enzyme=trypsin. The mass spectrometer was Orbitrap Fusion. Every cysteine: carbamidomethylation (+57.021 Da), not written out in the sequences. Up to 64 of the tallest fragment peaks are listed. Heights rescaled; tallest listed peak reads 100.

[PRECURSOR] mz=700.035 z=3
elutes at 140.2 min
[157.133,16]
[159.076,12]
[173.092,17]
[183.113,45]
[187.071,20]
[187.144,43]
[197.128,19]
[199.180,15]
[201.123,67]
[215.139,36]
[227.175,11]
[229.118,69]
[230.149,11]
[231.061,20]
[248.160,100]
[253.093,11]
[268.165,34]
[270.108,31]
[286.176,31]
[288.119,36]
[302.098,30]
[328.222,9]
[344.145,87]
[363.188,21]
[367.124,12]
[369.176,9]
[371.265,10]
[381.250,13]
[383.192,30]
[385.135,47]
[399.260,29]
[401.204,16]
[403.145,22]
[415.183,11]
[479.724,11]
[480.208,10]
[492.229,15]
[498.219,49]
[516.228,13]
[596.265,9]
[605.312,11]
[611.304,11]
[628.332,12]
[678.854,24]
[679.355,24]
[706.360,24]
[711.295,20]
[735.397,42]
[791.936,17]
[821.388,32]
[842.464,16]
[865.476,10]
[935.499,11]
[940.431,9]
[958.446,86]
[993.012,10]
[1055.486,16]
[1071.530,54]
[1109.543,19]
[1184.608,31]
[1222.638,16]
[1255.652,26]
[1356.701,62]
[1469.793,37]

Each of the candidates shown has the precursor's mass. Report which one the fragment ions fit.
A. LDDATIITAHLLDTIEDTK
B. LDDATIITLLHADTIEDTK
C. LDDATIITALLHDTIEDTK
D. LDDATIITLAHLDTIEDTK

Candidate C.

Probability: 99%
Explained peaks: 248.160 (y2) | 344.145 (b3) | 958.446 (y8) | 229.118 (b2) | 201.123 (a2) | 1356.701 (y12) | 1071.530 (y9) | 498.219 (b5-H2O) | 187.144 (internal TI-CO) | 735.397 (y13++) | 1469.793 (y13) | 215.139 (internal TI) | 288.119 (internal DAT) | 268.165 (internal ATI-H2O) | 821.388 (y7) | 286.176 (internal ATI) | 1184.608 (y10) | 270.108 (internal DAT-H2O) | 302.098 (internal DDA) | 399.260 (internal ATII) | 1255.652 (y11) | 706.360 (y6) | 679.355 (y12++ 13C) | 678.854 (y12++) | 403.145 (internal DDAT) | 363.188 (y3) | 187.071 (internal DA) | 231.061 (internal DD) | 197.128 (internal TI-H2O) | 173.092 (y3-H2O++) | 791.936 (y14++) | 842.464 (y15++) | 401.204 (internal DATI) | 199.180 (internal II-CO) | 492.229 (y4) | 516.228 (b5) | 628.332 (y11++) | 159.076 (internal DA-CO) | 230.149 (y2-H2O) | 227.175 (internal II) | 935.499 (y17++) | 611.304 (b6-H2O) | 415.183 (b4) | 253.093 (internal HD) | 479.724 (y8++) | 605.312 (y5) | 993.012 (y18++) | 328.222 (internal TII) | 940.431 (y8-H2O)